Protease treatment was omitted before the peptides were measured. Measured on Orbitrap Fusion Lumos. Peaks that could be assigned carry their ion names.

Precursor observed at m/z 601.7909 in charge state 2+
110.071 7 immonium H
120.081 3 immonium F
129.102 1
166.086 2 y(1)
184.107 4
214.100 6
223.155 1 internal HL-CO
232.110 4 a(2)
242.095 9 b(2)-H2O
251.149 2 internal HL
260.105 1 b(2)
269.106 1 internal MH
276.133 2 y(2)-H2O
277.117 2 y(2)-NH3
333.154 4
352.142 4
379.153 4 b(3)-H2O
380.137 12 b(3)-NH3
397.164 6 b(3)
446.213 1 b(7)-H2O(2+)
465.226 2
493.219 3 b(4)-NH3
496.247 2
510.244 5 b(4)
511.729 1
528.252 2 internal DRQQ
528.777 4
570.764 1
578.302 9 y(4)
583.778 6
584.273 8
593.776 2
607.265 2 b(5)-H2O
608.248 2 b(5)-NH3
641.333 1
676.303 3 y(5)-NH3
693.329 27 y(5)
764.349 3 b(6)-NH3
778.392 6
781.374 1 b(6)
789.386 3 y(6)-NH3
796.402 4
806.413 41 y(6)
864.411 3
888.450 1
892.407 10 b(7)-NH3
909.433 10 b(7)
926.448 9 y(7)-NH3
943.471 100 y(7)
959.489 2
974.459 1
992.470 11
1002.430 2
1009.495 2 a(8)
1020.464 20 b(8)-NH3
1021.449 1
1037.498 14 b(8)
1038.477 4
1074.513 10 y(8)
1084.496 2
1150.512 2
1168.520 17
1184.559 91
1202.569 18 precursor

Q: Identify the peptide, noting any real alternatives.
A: QMHLDRQQF
Est. probability: 99%

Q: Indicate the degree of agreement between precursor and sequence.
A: The deviation from the calculated m/z of 601.7904 is +0.8 ppm.